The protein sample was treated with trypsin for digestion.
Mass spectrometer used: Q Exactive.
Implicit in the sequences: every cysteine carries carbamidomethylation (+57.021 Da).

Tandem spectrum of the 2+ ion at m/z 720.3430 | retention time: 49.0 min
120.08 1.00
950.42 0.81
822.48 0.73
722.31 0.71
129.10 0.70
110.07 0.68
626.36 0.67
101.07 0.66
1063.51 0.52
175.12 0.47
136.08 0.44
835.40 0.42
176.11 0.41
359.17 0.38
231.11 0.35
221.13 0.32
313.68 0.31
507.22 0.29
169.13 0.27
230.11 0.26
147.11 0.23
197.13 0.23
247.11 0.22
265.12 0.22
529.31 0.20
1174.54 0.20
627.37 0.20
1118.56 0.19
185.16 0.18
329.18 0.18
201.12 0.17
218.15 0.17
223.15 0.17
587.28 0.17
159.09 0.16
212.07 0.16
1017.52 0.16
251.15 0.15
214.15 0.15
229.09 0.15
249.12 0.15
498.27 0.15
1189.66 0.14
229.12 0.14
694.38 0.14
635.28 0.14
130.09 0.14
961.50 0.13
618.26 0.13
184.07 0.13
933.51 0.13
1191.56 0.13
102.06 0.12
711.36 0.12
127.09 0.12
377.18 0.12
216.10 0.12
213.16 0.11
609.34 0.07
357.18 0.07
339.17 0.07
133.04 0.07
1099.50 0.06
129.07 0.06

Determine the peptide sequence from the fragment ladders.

Since the precursor at m/z 720.3430 has charge 2+, its neutral mass is 1438.671 Da.

From a start of water plus a proton (19.018), the y ions read from the C-terminal end:
y1 147.11: +128.09 = K
y2 218.15: +71.04 = A
y4 507.22: +289.07 = tentatively C(+57.02) + E, order unknown
y5 635.28: +128.06 = Q
y6 722.31: +87.03 = S
y7 835.40: +113.09 = L/I
y8 950.42: +115.02 = D
y9 1063.51: +113.09 = L/I
y10 1191.56: +128.05 = Q
From the last y ion to the whole peptide (MH+): 248.12 = tentatively F + T, order unknown

b-ion series, N-terminus onward, starting at 1.007 (a proton):
b2 249.12: +248.11 = tentatively F + T, order unknown
b3 377.18: +128.06 = Q

Reading, N- to C-terminus: <gap 248.11>QLDLSQ<gap 289.07>AK (unresolved stretches are given as masses). Each L may be isoleucine.

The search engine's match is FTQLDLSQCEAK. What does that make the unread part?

FT accounts for the 248.11 gap (calc. 248.116).
C(cam)E accounts for the 289.07 gap (calc. 289.073).
Its calculated mass is 1438.676 Da, and the precursor gives 1438.671.

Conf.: 99%
Fragment matches: 120.08 -> imm F | 950.42 -> y8 | 722.31 -> y6 | 129.10 -> y1-H2O | 101.07 -> imm Q | 1063.51 -> y9 | 835.40 -> y7 | 359.17 -> b3-H2O | 231.11 -> b2-H2O | 221.13 -> a2 | 507.22 -> y4 | 230.11 -> int TQ | 147.11 -> y1 | 1174.54 -> y10-NH3 | 329.18 -> y3-H2O | 201.12 -> y2-NH3 | 218.15 -> y2 | 587.28 -> b5-H2O | 249.12 -> b2 | 229.12 -> int LD | 635.28 -> y5 | 130.09 -> y1-NH3 | 618.26 -> y5-NH3 | 1191.56 -> y10 | 102.06 -> imm E | 377.18 -> b3 | 216.10 -> int SQ | 357.18 -> int QLD | 133.04 -> imm C(cam)